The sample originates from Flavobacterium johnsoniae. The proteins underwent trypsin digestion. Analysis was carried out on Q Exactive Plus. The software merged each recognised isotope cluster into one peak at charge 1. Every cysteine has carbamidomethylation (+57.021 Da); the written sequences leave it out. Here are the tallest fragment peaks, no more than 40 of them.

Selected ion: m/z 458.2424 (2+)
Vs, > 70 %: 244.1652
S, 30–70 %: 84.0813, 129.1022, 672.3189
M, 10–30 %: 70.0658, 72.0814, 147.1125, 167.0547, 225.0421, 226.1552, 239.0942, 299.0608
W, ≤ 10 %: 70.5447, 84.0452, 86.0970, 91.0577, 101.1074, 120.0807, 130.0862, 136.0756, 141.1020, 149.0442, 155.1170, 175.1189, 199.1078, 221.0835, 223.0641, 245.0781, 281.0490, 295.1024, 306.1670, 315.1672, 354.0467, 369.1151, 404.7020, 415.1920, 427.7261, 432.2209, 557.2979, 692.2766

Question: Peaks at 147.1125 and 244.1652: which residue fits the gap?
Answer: Gap of 97.0527 observed, consistent with residue mass 97.0528 for proline (P).

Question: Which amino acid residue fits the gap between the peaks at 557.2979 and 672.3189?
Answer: Subtraction gives 115.0210, which matches the residue mass of aspartate (D) (115.0269).

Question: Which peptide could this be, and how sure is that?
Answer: KAN(deam)ELDPK 95%

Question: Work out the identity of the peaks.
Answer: y1 = 147.11, y2 = 244.17, b3 = 315.17, b5 = 557.30, b6 = 672.32, y1-H2O = 129.10, y1-NH3 = 130.09, y2-H2O = 226.16, a1 = 101.11, N(deam)E internal = 245.08, imm. P = 70.07, imm. E-H2O = 84.05, imm. K-NH3 = 84.08, imm. L/I = 86.10

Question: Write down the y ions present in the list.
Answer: y1 and y2.